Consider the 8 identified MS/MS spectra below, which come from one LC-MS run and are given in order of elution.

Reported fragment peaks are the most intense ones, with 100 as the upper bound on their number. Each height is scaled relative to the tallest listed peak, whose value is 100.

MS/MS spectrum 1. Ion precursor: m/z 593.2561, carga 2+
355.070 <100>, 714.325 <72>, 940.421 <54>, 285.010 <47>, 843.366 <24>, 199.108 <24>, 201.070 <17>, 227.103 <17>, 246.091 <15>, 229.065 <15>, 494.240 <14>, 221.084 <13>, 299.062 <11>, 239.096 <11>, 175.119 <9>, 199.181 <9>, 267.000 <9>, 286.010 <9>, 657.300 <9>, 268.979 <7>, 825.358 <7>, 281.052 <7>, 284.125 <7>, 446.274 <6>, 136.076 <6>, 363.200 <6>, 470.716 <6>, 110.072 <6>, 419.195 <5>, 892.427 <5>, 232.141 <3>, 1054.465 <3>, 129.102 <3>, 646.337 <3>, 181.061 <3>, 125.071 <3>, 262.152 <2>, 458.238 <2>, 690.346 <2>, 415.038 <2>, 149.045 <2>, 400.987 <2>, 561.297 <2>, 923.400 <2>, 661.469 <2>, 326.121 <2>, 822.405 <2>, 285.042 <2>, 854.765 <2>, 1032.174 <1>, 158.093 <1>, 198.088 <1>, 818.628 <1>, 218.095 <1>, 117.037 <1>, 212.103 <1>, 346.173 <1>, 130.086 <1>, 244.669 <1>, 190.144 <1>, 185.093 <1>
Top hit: MNPEGYMTSR (confidence 0.99)
Theoretical neutral mass: 1184.4954 Da
Cleavages seen: 9 of 9
Protein match: Basal cell adhesion molecule (BCAM, P50895)
Residues: 198-207
Organism: Homo sapiens
Fragment annotation:
* 175.12 = y1
* 262.15 = y2
* 363.20 = y3
* 494.24 = y4
* 657.30 = y5
* 714.33 = y6
* 843.37 = y7
* 940.42 = y8
* 470.72 = y8^2
* 1054.47 = y9
* 246.09 = b2
* 158.09 = y1-NH3
* 346.17 = y3-NH3
* 825.36 = y7-H2O
* 923.40 = y8-NH3
* 229.07 = b2-NH3
* 326.12 = b3-NH3
* 218.10 = a2
* 199.11 = PE-CO internal
* 212.10 = NP internal
* 227.10 = PE internal
* 284.13 = PEG internal
* 136.08 = immonium Y

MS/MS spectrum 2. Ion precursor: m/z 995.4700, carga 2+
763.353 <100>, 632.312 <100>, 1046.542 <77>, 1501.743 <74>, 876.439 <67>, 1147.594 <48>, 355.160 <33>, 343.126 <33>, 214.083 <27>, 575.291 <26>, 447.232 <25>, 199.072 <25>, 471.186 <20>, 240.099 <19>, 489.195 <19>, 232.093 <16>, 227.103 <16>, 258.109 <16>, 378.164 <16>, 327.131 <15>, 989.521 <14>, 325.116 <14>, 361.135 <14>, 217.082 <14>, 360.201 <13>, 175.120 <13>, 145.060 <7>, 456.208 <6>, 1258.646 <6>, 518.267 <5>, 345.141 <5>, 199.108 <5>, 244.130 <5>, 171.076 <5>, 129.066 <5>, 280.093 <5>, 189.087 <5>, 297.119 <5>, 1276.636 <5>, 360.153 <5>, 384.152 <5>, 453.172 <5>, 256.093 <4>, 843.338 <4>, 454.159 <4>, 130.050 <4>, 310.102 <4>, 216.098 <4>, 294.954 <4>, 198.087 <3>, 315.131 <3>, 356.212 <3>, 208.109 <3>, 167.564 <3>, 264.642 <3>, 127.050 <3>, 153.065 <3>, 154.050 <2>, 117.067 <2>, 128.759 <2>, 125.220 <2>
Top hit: SGSEQPEQTGLLMGGASGGAR (confidence 0.98)
Theoretical neutral mass: 1988.9222 Da
Cleavages seen: 15 of 20
Protein match: Basal cell adhesion molecule (BCAM, P50895)
Residues: 598-618
Organism: Homo sapiens
Fragment annotation:
* 175.12 = y1
* 360.20 = y4
* 447.23 = y5
* 518.27 = y6
* 575.29 = y7
* 632.31 = y8
* 763.35 = y9
* 876.44 = y10
* 989.52 = y11
* 1046.54 = y12
* 1147.59 = y13
* 1501.74 = y16
* 145.06 = b2
* 232.09 = b3
* 361.14 = b4
* 489.20 = b5
* 127.05 = b2-H2O
* 214.08 = b3-H2O
* 343.13 = b4-H2O
* 471.19 = b5-H2O
* 117.07 = a2
* 129.07 = GA internal
* 189.09 = SE-CO internal
* 198.09 = GAS-H2O internal
* 199.07 = SE-H2O internal
* 199.11 = PE-CO internal
* 216.10 = GAS internal
* 217.08 = SE internal
* 227.10 = PE internal
* 240.10 = EQ-H2O internal
* 258.11 = EQ internal
* 327.13 = SEQ-H2O internal
* 345.14 = SEQ internal
* 355.16 = EQP internal
* 456.21 = PEQT internal

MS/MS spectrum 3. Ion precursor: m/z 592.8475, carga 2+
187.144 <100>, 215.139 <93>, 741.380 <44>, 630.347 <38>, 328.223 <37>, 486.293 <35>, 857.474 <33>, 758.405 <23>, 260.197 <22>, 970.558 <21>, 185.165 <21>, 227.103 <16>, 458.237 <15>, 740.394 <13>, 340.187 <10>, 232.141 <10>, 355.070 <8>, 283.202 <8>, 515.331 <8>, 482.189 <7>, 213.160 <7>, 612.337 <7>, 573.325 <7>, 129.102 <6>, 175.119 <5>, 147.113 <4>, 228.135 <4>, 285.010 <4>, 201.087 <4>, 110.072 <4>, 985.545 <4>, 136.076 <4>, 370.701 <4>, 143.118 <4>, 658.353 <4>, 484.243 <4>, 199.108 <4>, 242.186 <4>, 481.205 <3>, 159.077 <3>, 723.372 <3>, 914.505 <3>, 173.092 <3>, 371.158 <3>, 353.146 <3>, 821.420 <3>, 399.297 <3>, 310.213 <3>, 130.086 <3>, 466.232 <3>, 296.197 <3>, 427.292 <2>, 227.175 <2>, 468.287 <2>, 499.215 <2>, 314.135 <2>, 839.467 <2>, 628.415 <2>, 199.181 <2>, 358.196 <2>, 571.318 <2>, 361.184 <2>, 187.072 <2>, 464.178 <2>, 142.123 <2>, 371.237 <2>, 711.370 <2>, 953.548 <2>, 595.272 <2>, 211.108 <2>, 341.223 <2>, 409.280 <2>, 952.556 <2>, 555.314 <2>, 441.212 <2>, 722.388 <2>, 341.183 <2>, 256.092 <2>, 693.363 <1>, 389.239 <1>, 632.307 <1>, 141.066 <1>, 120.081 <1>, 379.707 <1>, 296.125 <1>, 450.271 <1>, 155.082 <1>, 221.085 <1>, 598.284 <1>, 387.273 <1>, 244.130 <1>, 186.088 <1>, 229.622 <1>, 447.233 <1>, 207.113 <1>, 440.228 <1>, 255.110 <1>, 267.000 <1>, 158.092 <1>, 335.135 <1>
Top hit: TLLVQGSPELK (confidence 0.99)
Theoretical neutral mass: 1183.6812 Da
Cleavages seen: 9 of 10
Protein match: Basal cell adhesion molecule (BCAM, P50895)
Residues: 441-451
Organism: Homo sapiens
Fragment annotation:
* 147.11 = y1
* 260.20 = y2
* 389.24 = y3
* 486.29 = y4
* 573.33 = y5
* 630.35 = y6
* 758.41 = y7
* 379.71 = y7^2
* 857.47 = y8
* 970.56 = y9
* 215.14 = b2
* 328.22 = b3
* 427.29 = b4
* 129.10 = y1-H2O
* 130.09 = y1-NH3
* 242.19 = y2-H2O
* 468.29 = y4-H2O
* 555.31 = y5-H2O
* 612.34 = y6-H2O
* 740.39 = y7-H2O
* 741.38 = y7-NH3
* 370.70 = y7-H2O^2
* 839.47 = y8-H2O
* 952.56 = y9-H2O
* 310.21 = b3-H2O
* 409.28 = b4-H2O
* 187.14 = a2
* 399.30 = a4
* 158.09 = QG-CO internal
* 185.17 = LV-CO internal
* 186.09 = QG internal
* 199.11 = PE-CO internal
* 199.18 = LL-CO internal
* 213.16 = LV internal
* 227.10 = PE internal
* 227.18 = LL internal
* 228.14 = VQ internal
* 296.13 = SPE-H2O internal
* 314.14 = SPE internal
* 340.19 = PEL internal
* 371.16 = GSPE internal

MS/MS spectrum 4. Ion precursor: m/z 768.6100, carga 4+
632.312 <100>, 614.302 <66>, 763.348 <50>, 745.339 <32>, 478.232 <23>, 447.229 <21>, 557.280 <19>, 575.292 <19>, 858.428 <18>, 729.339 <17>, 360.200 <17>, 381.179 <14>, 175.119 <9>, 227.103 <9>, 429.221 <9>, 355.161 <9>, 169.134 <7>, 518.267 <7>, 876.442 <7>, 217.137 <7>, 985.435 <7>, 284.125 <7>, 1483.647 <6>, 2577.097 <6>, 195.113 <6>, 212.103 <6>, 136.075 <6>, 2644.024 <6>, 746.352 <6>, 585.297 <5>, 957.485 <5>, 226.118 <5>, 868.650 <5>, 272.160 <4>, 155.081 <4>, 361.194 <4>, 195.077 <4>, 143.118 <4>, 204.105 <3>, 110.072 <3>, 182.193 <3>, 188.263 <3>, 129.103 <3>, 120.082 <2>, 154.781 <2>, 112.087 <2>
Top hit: (+42.01)-APPPGEPGLSHSGSEQPEQTGLLMGGASGGAR (confidence 0.90)
Theoretical neutral mass: 3070.4414 Da
Cleavages seen: 10 of 31
Protein match: Basal cell adhesion molecule (BCAM, P50895)
Residues: 587-618
Organism: Homo sapiens
Fragment annotation:
* 175.12 = y1
* 360.20 = y4
* 447.23 = y5
* 518.27 = y6
* 575.29 = y7
* 632.31 = y8
* 763.35 = y9
* 876.44 = y10
* 745.34 = b8
* 858.43 = b9
* 429.22 = y5-H2O
* 557.28 = y7-H2O
* 614.30 = y8-H2O
* 155.08 = PG internal
* 195.11 = PP internal
* 226.12 = QP internal
* 227.10 = EP internal
* 272.16 = TGL internal
* 284.13 = PGE internal
* 355.16 = EQP internal
* 381.18 = PPGE internal
* 478.23 = PPPGE internal
* 110.07 = immonium H
* 112.09 = immonium R-NH3

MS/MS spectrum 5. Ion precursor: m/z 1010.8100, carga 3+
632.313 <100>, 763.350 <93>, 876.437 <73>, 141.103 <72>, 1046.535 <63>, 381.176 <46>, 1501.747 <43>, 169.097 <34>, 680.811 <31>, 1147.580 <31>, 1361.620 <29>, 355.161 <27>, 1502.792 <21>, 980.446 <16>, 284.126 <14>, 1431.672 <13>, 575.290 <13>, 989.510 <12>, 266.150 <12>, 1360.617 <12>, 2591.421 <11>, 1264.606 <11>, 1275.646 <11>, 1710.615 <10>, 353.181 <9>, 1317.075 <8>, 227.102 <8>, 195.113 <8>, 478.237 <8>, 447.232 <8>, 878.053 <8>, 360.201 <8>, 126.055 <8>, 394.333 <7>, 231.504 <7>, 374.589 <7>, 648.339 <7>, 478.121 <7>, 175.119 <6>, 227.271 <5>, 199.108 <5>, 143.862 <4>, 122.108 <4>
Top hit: APPPGEPGLSHSGSEQ(+0.98)PEQTGLLMGGASGGAR (confidence 0.85) or something else (confidence 0.15)
Theoretical neutral mass: 3029.4149 Da
Cleavages seen: 14 of 31
Protein match: Basal cell adhesion molecule (BCAM, P50895)
Residues: 587-618
Organism: Homo sapiens
Fragment annotation:
* 175.12 = y1
* 360.20 = y4
* 447.23 = y5
* 575.29 = y7
* 632.31 = y8
* 763.35 = y9
* 876.44 = y10
* 989.51 = y11
* 1046.54 = y12
* 1147.58 = y13
* 1275.65 = y14
* 1501.75 = y16
* 1431.67 = y30^2
* 169.10 = b2
* 266.15 = b3
* 141.10 = a2
* 195.11 = PP internal
* 199.11 = EP-CO internal
* 227.10 = EP internal
* 284.13 = PGE internal
* 355.16 = PEQ internal
* 381.18 = PPGE internal

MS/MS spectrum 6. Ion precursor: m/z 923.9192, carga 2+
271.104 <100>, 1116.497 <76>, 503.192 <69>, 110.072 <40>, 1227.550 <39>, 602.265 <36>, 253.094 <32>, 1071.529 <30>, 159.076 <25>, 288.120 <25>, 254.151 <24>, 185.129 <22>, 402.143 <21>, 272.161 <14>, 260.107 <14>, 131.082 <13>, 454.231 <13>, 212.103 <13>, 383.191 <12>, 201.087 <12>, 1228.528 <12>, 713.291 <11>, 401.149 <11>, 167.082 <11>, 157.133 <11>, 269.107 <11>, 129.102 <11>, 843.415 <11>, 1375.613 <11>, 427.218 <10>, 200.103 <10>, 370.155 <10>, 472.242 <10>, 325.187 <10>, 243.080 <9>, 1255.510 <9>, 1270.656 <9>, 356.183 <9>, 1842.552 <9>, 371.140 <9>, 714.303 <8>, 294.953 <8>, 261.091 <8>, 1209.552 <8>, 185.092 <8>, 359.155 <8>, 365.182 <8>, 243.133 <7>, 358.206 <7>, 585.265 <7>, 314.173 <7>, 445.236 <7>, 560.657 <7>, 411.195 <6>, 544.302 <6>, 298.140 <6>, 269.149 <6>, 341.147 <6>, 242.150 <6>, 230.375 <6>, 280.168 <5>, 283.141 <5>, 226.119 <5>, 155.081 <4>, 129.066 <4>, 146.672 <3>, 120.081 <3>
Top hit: LASAEMQGSELQVTMHD (confidence 0.99)
Theoretical neutral mass: 1845.8237 Da
Cleavages seen: 9 of 16
Protein match: Basal cell adhesion molecule (BCAM, P50895)
Residues: 78-94
Organism: Homo sapiens
Fragment annotation:
* 271.10 = y2
* 402.14 = y3
* 503.19 = y4
* 602.27 = y5
* 843.42 = y7
* 1116.50 = y10
* 1375.61 = y12
* 185.13 = b2
* 272.16 = b3
* 472.24 = b5
* 253.09 = y2-H2O
* 713.29 = y6-NH3
* 254.15 = b3-H2O
* 325.19 = b4-H2O
* 454.23 = b5-H2O
* 585.27 = b6-H2O
* 714.30 = b7-NH3
* 1227.55 = b12-H2O
* 157.13 = a2
* 131.08 = AS-CO internal
* 159.08 = AS internal
* 201.09 = AE internal
* 242.15 = LQ internal
* 243.08 = EM-H2O internal
* 243.13 = EL internal
* 260.11 = MQ internal
* 261.09 = EM internal
* 269.11 = MH internal
* 288.12 = SAE internal
* 359.16 = ASAE internal
* 370.16 = TMH internal
* 110.07 = immonium H

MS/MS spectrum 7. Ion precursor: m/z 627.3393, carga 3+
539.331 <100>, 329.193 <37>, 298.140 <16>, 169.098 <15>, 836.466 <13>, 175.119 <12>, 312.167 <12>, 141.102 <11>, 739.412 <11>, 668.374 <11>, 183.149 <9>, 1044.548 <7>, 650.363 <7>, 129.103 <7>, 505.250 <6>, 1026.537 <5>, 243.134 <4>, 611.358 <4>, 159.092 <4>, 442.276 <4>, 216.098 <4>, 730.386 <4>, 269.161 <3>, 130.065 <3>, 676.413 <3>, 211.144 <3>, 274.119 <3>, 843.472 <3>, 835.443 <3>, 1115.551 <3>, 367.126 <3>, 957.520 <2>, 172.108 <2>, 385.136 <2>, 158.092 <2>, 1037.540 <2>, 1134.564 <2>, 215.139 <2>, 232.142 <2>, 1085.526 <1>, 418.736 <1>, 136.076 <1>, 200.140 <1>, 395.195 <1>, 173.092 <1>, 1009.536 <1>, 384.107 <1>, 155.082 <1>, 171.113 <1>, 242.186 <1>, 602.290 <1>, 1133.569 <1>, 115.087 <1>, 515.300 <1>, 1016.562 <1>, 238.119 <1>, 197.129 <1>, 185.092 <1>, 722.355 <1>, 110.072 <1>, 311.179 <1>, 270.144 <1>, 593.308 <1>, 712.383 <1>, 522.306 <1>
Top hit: KLSWSQLGGSPAEPIPGR (confidence 0.99)
Theoretical neutral mass: 1878.9952 Da
Cleavages seen: 13 of 17
Protein match: Basal cell adhesion molecule (BCAM, P50895)
Residues: 482-499
Organism: Homo sapiens
Fragment annotation:
* 175.12 = y1
* 232.14 = y2
* 329.19 = y3
* 442.28 = y4
* 539.33 = y5
* 668.37 = y6
* 739.41 = y7
* 836.47 = y8
* 418.74 = y8^2
* 1037.54 = y11
* 242.19 = b2
* 515.30 = b4
* 730.39 = b6
* 843.47 = b7
* 957.52 = b9
* 1044.55 = b10
* 158.09 = y1-NH3
* 312.17 = y3-NH3
* 522.31 = y5-NH3
* 650.36 = y6-H2O
* 712.38 = b6-H2O
* 1026.54 = b10-H2O
* 141.10 = PA-CO internal
* 155.08 = PG internal
* 169.10 = PA internal
* 171.11 = LG internal
* 183.15 = PI-CO internal
* 185.09 = SP internal
* 211.14 = PI internal
* 216.10 = SQ internal
* 274.12 = SW internal
* 298.14 = PAE internal
* 395.20 = PAEP internal
* 159.09 = immonium W

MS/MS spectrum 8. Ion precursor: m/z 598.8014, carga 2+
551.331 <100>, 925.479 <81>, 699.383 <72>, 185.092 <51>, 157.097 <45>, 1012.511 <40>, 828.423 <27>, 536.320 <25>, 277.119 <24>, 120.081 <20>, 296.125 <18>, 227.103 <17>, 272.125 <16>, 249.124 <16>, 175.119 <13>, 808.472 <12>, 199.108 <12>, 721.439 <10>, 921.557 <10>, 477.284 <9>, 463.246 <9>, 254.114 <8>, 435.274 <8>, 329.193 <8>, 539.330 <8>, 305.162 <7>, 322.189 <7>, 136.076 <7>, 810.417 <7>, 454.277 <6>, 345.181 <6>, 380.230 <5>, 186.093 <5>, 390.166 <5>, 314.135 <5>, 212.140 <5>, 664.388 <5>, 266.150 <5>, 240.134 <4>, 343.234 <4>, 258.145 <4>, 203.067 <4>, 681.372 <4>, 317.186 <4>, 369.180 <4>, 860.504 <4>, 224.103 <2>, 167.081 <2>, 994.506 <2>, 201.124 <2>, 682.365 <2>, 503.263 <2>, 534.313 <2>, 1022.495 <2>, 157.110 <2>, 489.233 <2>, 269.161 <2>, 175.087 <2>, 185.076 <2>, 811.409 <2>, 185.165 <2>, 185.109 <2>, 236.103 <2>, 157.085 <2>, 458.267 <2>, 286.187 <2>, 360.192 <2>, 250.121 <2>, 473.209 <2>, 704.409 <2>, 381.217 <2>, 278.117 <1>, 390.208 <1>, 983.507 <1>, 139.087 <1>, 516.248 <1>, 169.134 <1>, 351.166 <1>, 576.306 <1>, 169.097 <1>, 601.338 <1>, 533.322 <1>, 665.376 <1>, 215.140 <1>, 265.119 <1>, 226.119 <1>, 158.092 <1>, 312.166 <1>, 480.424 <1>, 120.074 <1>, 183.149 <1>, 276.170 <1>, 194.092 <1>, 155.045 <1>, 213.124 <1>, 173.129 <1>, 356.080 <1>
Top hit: SPSPEYTLFR (confidence 0.99)
Theoretical neutral mass: 1195.5873 Da
Cleavages seen: 8 of 9
Protein match: Basal cell adhesion molecule (BCAM, P50895)
Residues: 296-305
Organism: Homo sapiens
Fragment annotation:
* 175.12 = y1
* 322.19 = y2
* 435.27 = y3
* 536.32 = y4
* 699.38 = y5
* 828.42 = y6
* 925.48 = y7
* 463.25 = y7^2
* 1012.51 = y8
* 185.09 = b2
* 272.13 = b3
* 369.18 = b4
* 1022.50 = b9
* 157.11 = y1-H2O
* 158.09 = y1-NH3
* 305.16 = y2-NH3
* 681.37 = y5-H2O
* 682.37 = y5-NH3
* 810.42 = y6-H2O
* 811.41 = y6-NH3
* 994.51 = y8-H2O
* 167.08 = b2-H2O
* 254.11 = b3-H2O
* 351.17 = b4-H2O
* 157.10 = a2
* 199.11 = PE-CO internal
* 215.14 = TL internal
* 227.10 = PE internal
* 265.12 = YT internal
* 296.13 = SPE-H2O internal
* 314.14 = SPE internal
* 390.17 = PEY internal
* 120.08 = immonium F
* 136.08 = immonium Y

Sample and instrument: Sample origin: Homo sapiens. Precursor fragmentation: HCD.